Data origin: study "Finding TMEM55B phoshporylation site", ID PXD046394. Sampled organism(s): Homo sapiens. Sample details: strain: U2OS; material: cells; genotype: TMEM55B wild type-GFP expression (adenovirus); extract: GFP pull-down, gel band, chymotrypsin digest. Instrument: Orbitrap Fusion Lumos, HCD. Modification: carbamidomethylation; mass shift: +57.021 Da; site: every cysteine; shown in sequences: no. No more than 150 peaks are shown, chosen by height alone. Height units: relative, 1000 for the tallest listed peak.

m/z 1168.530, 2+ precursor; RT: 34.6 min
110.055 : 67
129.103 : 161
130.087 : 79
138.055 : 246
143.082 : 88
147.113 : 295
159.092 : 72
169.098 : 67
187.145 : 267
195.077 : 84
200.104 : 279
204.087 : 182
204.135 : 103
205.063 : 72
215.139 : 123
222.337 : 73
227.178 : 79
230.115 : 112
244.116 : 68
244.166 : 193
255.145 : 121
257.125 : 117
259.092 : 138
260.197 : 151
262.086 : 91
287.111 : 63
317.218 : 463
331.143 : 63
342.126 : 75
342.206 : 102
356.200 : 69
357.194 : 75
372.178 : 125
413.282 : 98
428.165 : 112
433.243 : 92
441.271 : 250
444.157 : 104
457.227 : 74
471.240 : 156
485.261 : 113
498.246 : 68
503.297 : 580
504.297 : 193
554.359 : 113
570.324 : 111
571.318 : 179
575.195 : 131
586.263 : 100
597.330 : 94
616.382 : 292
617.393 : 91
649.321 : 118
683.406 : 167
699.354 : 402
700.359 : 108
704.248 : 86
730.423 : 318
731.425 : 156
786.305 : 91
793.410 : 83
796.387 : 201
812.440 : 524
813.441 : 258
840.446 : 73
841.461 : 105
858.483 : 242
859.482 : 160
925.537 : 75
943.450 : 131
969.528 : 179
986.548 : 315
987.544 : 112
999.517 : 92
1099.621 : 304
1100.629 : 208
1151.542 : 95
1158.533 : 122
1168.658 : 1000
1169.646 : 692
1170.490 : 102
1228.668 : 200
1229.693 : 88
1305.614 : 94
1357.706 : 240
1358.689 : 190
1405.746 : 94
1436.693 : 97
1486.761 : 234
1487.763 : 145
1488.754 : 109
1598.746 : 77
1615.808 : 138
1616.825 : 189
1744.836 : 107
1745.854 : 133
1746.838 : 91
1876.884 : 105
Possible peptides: {"AAGMNM(ox)EEEEELQQNLWGLK": 0.95}
Modified residues: oxidation on M6 | Formula: C98H154N26O36S2 | Monoisotopic mass: 2335.0460 Da | Intensity explained: 43% | Bonds covered: 17 of 19 | From protein: Translation initiation factor eIF2B subunit epsilon (EIF2B5, Q13144) | Residues: 499-518 | Taxon: Homo sapiens | Measured neutral mass: 2335.045 Da | Residues whose order the peaks leave open: N5-M6
Fragment ions:
mz,ion
129.103,y1-H2O
130.087,y1-NH3
143.082,b2
147.113,y1
159.092,imm W
200.104,b3
257.125,internal-QQ
259.092,internal-EE
260.197,y2
262.086,internal-NM(ox)
317.218,y3
331.143,b4
357.194,internal-LWG
372.178,internal-EEL
428.165,b5-NH3
503.297,y4
504.297,y4 M+1
575.195,b6-NH3
616.382,y5
730.423,y6
731.425,y6 M+1
786.305,b8-CH4SO
841.461,y7-NH3
858.483,y7
859.482,y7 M+1
986.548,y8
987.544,y8 M+1
1099.621,y9
1100.629,y9 M+1
1228.668,y10
1357.706,y11
1486.761,y12
1487.763,y12 M+1
1488.754,y12 M+2
1615.808,y13
1616.825,y13 M+1
1744.836,y14
1745.854,y14 M+1